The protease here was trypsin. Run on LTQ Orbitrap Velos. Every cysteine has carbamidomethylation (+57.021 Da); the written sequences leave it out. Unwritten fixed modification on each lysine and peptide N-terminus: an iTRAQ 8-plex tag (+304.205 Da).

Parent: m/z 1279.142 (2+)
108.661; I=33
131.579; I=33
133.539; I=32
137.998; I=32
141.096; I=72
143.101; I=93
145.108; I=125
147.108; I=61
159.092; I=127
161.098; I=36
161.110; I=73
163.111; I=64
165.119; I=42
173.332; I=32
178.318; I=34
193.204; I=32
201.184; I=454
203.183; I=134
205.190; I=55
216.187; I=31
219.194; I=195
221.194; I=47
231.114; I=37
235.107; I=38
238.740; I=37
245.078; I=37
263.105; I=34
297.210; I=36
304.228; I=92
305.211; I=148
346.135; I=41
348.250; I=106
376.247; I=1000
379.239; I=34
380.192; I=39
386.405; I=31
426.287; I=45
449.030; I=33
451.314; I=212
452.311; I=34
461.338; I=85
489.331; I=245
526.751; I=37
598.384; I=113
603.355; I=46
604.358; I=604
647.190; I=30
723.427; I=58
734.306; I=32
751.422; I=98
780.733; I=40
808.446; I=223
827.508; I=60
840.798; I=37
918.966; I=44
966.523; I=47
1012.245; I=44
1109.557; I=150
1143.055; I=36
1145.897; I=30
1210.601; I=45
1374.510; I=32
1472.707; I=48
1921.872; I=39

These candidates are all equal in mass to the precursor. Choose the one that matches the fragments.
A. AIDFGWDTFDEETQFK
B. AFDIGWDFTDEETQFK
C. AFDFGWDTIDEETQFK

The answer is A.

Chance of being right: 99%
Labelled peaks: 376.247 is b1 | 604.358 is b3 | 489.331 is b2 | 808.446 is b5 | 451.314 is y1 | 1109.557 is b7 | 305.211 is whole tag | 159.092 is Imm-W | 598.384 is y2 | 348.250 is a1 | 751.422 is b4 | 461.338 is a2 | 723.427 is a4 | 1472.707 is b10 | 1210.601 is b8 | 245.078 is int. DE